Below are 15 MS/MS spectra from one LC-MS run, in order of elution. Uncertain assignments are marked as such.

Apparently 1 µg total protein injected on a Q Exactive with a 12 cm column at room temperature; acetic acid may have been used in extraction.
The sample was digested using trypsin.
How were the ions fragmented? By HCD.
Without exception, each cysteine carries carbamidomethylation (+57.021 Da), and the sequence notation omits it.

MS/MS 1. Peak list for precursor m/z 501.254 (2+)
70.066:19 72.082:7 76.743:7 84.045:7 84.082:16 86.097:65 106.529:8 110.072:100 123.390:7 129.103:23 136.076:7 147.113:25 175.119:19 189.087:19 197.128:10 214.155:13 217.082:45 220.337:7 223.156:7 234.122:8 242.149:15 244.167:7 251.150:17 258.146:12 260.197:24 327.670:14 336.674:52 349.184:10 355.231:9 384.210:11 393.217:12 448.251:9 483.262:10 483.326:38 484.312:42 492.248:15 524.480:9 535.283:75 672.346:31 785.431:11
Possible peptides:
#1 SELHSVSSR | 0.99
Molecular formula: C40H68N14O16; Termini: one end was not made by the enzyme; Residues whose order the peaks leave open: S1-E2
Peak identities: 175.119 [y1]; 349.184 [y3]; 448.251 [y4]; 535.283 [y5]; 672.346 [y6]; 336.674 [y6²⁺]; 785.431 [y7]; 393.217 [y7²⁺]; 217.082 [b2]; 327.670 [y6-H2O²⁺]; 384.210 [y7-H2O²⁺]; 189.087 [a2]; 492.248 [precursor-H2O²⁺]; 223.156 [internal LH-CO]; 251.150 [internal LH]; 72.082 [immonium V]; 84.045 [immonium E-H2O]; 86.097 [immonium L/I]; 110.072 [immonium H]

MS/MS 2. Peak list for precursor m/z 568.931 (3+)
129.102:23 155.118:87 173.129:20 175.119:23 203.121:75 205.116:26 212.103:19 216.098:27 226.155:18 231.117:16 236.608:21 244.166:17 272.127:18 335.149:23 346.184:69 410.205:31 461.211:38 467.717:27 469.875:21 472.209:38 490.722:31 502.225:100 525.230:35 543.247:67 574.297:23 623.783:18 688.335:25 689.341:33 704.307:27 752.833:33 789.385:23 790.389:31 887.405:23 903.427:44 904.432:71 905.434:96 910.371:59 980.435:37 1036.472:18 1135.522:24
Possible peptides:
#1 VTPPNESPSN[Ammonia-loss]GVAHCR | 0.35
Peak identities: 175.119 [y1]; 335.149 [y2]; 472.209 [y3]; 236.608 [y3²⁺]; 543.247 [y4]; 272.127 [y4²⁺]; 980.435 [y9]; 490.722 [y9²⁺]; 704.307 [y13²⁺]; 469.875 [y13³⁺]; 752.833 [y14²⁺]; 502.225 [y14³⁺]; 525.230 [y10-H2O²⁺]; 173.129 [a2]; 410.205 [internal TPPN]

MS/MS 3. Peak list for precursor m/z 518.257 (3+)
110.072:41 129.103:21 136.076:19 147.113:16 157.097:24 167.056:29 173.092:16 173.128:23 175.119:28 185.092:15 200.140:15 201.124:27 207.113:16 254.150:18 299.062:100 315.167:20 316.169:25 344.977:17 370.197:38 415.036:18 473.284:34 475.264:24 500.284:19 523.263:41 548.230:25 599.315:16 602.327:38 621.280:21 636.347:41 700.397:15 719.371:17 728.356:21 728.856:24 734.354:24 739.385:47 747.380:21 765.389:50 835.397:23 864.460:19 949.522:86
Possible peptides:
#1 PSGGSSMPIHEAINR | 0.99
Molecular formula: C64H105N21O22S; Residues whose order the peaks leave open: G3-M7, P8-I9, A12-N14
Peak identities: 175.119 [y1]; 473.284 [y4]; 602.327 [y5]; 739.385 [y6]; 370.197 [y6²⁺]; 949.522 [y8]; 475.264 [y8²⁺]; 728.356 [y14²⁺]; 185.092 [b2]; 157.097 [a2]; 110.072 [immonium H]; 728.856 [y14²⁺ M+1]

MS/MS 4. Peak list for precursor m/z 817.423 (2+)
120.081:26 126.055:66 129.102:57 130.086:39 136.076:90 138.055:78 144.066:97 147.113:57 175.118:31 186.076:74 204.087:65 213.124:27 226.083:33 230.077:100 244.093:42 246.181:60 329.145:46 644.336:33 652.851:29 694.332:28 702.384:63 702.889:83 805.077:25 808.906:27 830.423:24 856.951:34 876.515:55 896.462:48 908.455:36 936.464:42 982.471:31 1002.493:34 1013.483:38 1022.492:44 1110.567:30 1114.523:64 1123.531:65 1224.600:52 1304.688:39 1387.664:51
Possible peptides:
#1 NDVPSRPSSVANYVK isolated at M+1 | 0.90
Molecular formula: C70H113N21O24; Residues whose order the peaks leave open: N1-D2, P4-N12
Peak identities: 147.113 [y1]; 246.181 [y2]; 1304.688 [y12]; 652.851 [y12²⁺]; 702.384 [y13²⁺]; 230.077 [b2]; 329.145 [b3]; 1224.600 [b12]; 1387.664 [b13]; 694.332 [b13²⁺]; 129.102 [y1-H2O]; 130.086 [y1-NH3]; 644.336 [y12-NH3²⁺]; 1022.492 [b10-NH3]; 136.076 [immonium Y]; 702.889 [y13²⁺ M+1]

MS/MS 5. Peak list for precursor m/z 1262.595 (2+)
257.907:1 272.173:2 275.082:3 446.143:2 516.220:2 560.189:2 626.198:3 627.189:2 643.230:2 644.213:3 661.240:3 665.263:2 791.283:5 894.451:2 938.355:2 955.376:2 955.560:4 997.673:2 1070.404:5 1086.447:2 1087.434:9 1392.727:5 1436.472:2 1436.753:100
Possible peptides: unassigned

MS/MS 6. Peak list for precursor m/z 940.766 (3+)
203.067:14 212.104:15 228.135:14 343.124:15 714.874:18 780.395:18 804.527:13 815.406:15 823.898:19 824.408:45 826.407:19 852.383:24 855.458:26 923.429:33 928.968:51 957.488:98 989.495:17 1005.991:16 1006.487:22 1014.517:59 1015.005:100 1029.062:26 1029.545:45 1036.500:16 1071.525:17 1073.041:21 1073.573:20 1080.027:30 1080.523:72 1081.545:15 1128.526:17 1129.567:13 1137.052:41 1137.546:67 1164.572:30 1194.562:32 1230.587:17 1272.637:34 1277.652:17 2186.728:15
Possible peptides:
#1 GTSDADNMNGPLSMRPGEESVGPMTLR isolated at M+1 | 0.80
#2 GTSDADNMN[Deamidated]GPLSMRPGEESVGPMTLR | 0.10
Deamidation and a 13C precursor both add about 1 Da.
Peak identities for the first candidate: 989.495 [y9]; 1272.637 [y12]; 714.874 [y13²⁺]; 780.395 [y14²⁺]; 823.898 [y15²⁺]; 928.968 [y17²⁺]; 957.488 [y18²⁺]; 1014.517 [y19²⁺]; 1080.027 [y20²⁺]; 1137.052 [y21²⁺]; 1194.562 [y22²⁺]; 815.406 [y15-NH3²⁺]; 1005.991 [y19-NH3²⁺]; 1071.525 [y20-NH3²⁺]; 1128.526 [y21-NH3²⁺]; 343.124 [b4-H2O]; 203.067 [internal SD]; 1006.487 [y19-NH3²⁺ M+1]; 1080.523 [y20²⁺ M+1]; 1137.546 [y21²⁺ M+1]

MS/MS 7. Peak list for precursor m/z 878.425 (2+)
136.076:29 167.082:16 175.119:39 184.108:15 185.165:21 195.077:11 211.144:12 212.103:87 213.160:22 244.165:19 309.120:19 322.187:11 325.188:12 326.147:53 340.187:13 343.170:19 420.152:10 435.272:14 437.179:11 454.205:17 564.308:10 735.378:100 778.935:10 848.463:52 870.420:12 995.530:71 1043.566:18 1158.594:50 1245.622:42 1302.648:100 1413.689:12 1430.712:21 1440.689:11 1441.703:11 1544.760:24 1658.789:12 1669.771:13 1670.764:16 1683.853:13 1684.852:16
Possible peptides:
#1 PNNQGSYFIGNEIFR | 0.99
Molecular formula: C79H114N22O24; Residues whose order the peaks leave open: G10-E12
Peak identities: 175.119 [y1]; 322.187 [y2]; 435.272 [y3]; 735.378 [y6]; 848.463 [y7]; 995.530 [y8]; 1158.594 [y9]; 1245.622 [y10]; 1302.648 [y11]; 1430.712 [y12]; 1544.760 [y13]; 1658.789 [y14]; 212.103 [b2]; 326.147 [b3]; 454.205 [b4]; 1413.689 [y12-NH3]; 195.077 [b2-NH3]; 309.120 [b3-NH3]; 437.179 [b4-NH3]; 184.108 [a2]; 136.076 [immonium Y]

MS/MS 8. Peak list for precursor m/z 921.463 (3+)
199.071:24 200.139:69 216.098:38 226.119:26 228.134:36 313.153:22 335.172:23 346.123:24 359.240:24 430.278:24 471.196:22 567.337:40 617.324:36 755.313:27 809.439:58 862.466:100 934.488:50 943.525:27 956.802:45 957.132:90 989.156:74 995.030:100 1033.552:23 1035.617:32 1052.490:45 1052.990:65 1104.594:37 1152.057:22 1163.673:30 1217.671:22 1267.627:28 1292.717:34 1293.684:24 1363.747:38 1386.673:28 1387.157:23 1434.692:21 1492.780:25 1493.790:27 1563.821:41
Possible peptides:
#1 QVASEEEPQSLAEAEQLLNQHAAIR isolated at M+1 | 0.90
Molecular formula: C116H189N35O43; Residues whose order the peaks leave open: Q1-V2, A3-E7, P8-L11, N19-Q20, A23-R25
Peak identities: 359.240 [y3]; 430.278 [y4]; 567.337 [y5]; 809.439 [y7]; 1035.617 [y9]; 1163.673 [y10]; 1292.717 [y11]; 1363.747 [y12]; 1492.780 [y13]; 1563.821 [y14]; 995.030 [y18²⁺]; 1267.627 [y23²⁺]; 228.134 [b2]; 755.313 [b7-H2O]; 200.139 [a2]; 313.153 [internal PQS]; 346.123 [internal SEE]; 1493.790 [y13 M+1]

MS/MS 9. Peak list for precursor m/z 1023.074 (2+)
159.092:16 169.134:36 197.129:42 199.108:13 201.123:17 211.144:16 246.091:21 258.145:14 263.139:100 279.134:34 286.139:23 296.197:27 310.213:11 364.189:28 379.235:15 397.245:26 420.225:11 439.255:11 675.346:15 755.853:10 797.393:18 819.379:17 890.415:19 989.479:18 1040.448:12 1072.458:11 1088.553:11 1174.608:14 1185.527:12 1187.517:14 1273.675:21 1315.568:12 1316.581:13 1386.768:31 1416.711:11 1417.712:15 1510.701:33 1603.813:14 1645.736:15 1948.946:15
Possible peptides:
#1 VFEGNKPTTSIVLPVVTPF | 0.90
Molecular formula: C97H153N21O27; Termini: one end was not made by the enzyme; Residues whose order the peaks leave open: V1-K6, P7-I11, P14-V16, P18-F19
Peak identities: 263.139 [y2]; 364.189 [y3]; 675.346 [b6]; 1174.608 [b11]; 1273.675 [b12]; 1386.768 [b13]; 296.197 [internal PVV]; 310.213 [internal VLP]; 397.245 [internal PVVT]

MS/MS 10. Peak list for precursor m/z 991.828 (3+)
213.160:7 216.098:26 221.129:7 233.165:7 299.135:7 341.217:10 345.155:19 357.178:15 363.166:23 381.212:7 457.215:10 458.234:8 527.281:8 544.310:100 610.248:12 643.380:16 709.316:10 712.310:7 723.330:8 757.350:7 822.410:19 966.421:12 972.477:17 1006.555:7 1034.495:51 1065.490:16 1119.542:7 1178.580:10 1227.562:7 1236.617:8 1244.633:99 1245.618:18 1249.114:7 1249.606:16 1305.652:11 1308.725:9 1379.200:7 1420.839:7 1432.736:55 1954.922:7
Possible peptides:
#1 NTFINELVEDEHVPVDDSYLVPNSVK isolated at M+1 | 0.90
Molecular formula: C132H202N32O46; Residues whose order the peaks leave open: N1-T2, N5-V13, P14-V15, S18-L20, P22-K26
Peak identities: 544.310 [y5]; 643.380 [y6]; 1006.555 [y9]; 1236.617 [y11]; 1432.736 [y13]; 1249.114 [y22²⁺]; 1305.652 [y23²⁺]; 1379.200 [y24²⁺]; 216.098 [b2]; 363.166 [b3]; 527.281 [y5-NH3]; 345.155 [b3-H2O]; 458.234 [b4-H2O]; 213.160 [internal LV]; 299.135 [internal PNS]; 357.178 [internal INE]; 1249.606 [y22²⁺ M+1]

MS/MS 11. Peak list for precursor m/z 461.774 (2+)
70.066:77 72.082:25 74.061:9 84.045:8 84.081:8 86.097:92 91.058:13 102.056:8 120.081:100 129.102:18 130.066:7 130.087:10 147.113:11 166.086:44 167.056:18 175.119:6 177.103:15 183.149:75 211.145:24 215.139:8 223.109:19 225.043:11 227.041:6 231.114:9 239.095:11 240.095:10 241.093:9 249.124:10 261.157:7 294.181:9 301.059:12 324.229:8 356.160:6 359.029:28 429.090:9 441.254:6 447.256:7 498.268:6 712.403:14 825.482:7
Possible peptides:
#1 PILTGFFK | 0.99
Molecular formula: C47H71N9O10; Termini: one end was not made by the enzyme; Residues whose order the peaks leave open: none
Peak identities: 147.113 [y1]; 294.181 [y2]; 441.254 [y3]; 498.268 [y4]; 712.403 [y6]; 825.482 [y7]; 211.145 [b2]; 324.229 [b3]; 129.102 [y1-H2O]; 130.087 [y1-NH3]; 183.149 [a2]; 215.139 [internal LT]; 70.066 [immonium P]; 74.061 [immonium T]; 84.081 [immonium K-NH3]; 86.097 [immonium L/I]; 120.081 [immonium F]

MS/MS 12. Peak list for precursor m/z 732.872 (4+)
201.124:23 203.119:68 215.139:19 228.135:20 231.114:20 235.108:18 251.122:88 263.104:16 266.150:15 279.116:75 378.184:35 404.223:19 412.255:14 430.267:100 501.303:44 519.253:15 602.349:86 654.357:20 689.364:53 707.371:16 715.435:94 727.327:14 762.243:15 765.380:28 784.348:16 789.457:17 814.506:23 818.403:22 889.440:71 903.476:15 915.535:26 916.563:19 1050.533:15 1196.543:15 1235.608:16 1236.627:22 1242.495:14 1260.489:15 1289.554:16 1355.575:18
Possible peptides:
#1 FMVINTVSFDHCDPSIFTVLTAPSVK isolated at M+3 | 0.85
#2 FMVIN[Deamidated]TVSFDHCDPSIFTVLTAPSVK isolated at M+2 | 0.05
Deamidation and a 13C precursor both add about 1 Da.
Molecular formula: C133H205N31O39S2; Residues whose order the peaks leave open: F1-M2, I4-T18, P23-K26
Peak identities for the first candidate: 430.267 [y4]; 501.303 [y5]; 602.349 [y6]; 715.435 [y7]; 814.506 [y8]; 279.116 [b2]; 378.184 [b3]; 412.255 [y4-H2O]; 251.122 [a2]; 201.124 [internal TV]; 215.139 [internal LT]; 228.135 [internal IN]; 231.114 [internal MV]; 235.108 [internal SF]; 263.104 [internal FD]

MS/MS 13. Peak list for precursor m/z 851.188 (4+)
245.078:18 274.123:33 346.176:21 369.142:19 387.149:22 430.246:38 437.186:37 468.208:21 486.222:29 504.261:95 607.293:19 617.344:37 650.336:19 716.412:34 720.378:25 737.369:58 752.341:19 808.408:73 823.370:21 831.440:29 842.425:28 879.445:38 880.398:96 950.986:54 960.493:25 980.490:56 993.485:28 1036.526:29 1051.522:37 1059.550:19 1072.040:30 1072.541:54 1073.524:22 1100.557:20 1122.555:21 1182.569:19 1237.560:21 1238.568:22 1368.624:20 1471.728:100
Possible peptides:
#1 ESTSVGLSVLGQVAGNPGFKPWEVEDVLPTMR isolated at M+2 | 0.75
#2 ESTSVGLSVLGQ[Deamidated]VAGNPGFKPWEVEDVLPTMR isolated at M+1 | 0.10
Deamidation and a 13C precursor both add about 1 Da.
Peak identities for the first candidate: 504.261 [y4]; 617.344 [y5]; 716.412 [y6]; 831.440 [y7]; 1059.550 [y9]; 1471.728 [y12]; 950.986 [y16²⁺]; 1036.526 [y18²⁺]; 1072.040 [y19²⁺]; 387.149 [b4-H2O]; 486.222 [b5-H2O]; 842.425 [b9-H2O]; 430.246 [internal PGFK]; 1072.541 [y19²⁺ M+1]

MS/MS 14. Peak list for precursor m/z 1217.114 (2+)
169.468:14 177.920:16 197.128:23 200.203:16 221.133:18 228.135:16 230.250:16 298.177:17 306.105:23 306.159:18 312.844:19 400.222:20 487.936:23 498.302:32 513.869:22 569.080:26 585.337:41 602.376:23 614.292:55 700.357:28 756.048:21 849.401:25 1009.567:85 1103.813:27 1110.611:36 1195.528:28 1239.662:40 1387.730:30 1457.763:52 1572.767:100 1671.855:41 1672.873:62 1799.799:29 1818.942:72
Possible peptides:
#1 GLGAEWFVDAFETPDIVSHITK isolated at M+1 | 0.90
Molecular formula: C113H166N26O34; Residues whose order the peaks leave open: G1-G3, A4-W6, A10-F11, P14-V17, H19-K22
Peak identities: 498.302 [y4]; 585.337 [y5]; 1009.567 [y9]; 1110.611 [y10]; 1239.662 [y11]; 1457.763 [y13]; 1572.767 [y14]; 1671.855 [y15]; 1818.942 [y16]; 228.135 [b3]; 614.292 [b6]

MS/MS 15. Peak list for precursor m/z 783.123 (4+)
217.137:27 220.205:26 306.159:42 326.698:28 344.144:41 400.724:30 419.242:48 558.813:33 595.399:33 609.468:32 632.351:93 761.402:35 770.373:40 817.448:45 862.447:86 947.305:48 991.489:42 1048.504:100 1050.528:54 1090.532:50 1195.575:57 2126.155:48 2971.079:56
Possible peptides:
#1 GFSTDTQLDDIIQWANQFGETENVLMR isolated at M+1 | 0.85
Molecular formula: C136H206N36O47S; Residues whose order the peaks leave open: G1-Q17, N23-V24, M26-R27
Peak identities: 306.159 [y2]; 419.242 [y3]; 632.351 [y5]; 761.402 [y6]; 862.447 [y7]; 991.489 [y8]; 1048.504 [y9]; 1195.575 [y10]; 344.144 [internal LDD]